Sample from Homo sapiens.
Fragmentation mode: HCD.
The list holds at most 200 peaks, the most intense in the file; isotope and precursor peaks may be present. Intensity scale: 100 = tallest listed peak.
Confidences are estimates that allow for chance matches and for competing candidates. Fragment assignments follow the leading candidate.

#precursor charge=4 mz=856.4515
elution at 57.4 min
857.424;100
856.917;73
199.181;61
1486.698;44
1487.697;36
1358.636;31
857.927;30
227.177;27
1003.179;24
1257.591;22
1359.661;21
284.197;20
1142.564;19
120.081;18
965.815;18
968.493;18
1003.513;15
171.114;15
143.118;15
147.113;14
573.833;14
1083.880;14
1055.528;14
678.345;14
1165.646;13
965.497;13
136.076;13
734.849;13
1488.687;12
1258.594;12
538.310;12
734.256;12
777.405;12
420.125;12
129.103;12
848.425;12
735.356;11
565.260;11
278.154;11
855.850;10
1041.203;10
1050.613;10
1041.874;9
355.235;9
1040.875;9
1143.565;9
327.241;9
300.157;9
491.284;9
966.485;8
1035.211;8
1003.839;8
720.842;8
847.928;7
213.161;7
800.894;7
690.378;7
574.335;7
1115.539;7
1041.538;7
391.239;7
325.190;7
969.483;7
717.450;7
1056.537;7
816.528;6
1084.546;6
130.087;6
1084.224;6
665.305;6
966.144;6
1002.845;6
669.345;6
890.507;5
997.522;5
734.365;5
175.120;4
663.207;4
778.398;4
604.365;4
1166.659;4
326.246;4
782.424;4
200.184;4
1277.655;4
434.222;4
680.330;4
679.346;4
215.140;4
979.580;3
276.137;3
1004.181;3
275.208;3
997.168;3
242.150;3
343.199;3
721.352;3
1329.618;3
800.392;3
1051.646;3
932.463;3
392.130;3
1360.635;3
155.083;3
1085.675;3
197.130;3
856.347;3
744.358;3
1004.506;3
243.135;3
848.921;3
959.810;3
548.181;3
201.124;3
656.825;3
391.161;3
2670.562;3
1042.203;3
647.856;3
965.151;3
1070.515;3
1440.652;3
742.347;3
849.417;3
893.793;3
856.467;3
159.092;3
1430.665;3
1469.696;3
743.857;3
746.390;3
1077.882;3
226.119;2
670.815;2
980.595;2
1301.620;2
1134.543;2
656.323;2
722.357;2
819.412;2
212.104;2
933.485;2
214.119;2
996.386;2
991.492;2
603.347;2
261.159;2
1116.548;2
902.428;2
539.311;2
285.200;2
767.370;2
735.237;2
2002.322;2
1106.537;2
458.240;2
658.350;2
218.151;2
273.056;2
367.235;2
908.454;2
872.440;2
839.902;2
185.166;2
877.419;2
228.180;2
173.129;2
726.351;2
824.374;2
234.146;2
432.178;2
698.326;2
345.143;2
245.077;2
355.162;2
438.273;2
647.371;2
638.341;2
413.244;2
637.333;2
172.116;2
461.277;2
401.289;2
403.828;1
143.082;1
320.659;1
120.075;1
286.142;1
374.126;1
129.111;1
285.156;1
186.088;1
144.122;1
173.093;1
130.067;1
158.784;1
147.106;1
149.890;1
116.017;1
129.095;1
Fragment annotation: 120.081 F immonium, 129.103 y1-H2O, 130.087 y1-NH3, 147.113 y1, 173.093 b3 2+, 242.150 IGA internal, 276.137 GFA internal, 278.154 y2, 284.197 IIG internal, 285.200 IIG internal iso1, 300.157 GLE internal, 343.199 IGAT internal, 345.143 GATD internal, 355.235 IIGA internal, 391.239 y3, 538.310 y4, 539.311 y4 iso1, 669.345 y5, 670.815 y12-H2O 2+, 734.849 y14-H2O 2+, 735.356 y14-H2O 2+ iso1, 743.857 y14 2+, 744.358 y14 2+ iso1, 782.424 y6, 800.392 y15 2+, 847.928 y16-H2O 2+, 848.425 y16-NH3 2+, 848.921 y16-NH3 2+ iso1, 849.417 y16-NH3 2+ iso2, 968.493 y8, 1055.528 y9, 1056.537 y9 iso1, 1142.564 y10, 1143.565 y10 iso1, 1257.591 y11, 1258.594 y11 iso1, 1358.636 y12, 1486.698 y14, 1487.697 y14 iso1
Rank 1: SEKPRGFARGLEPERIIGATDSSGELMFLMK
Certainty: 90%
Modified residues: none; Elemental formula: C149H244N42O46S2; Theoretical neutral mass: 3421.7486 Da; Cleavages seen: 14 of 30; Taxon: Homo sapiens; Residues whose order the peaks leave open: S1-K3, P4-I16, G18-A19, G24-E25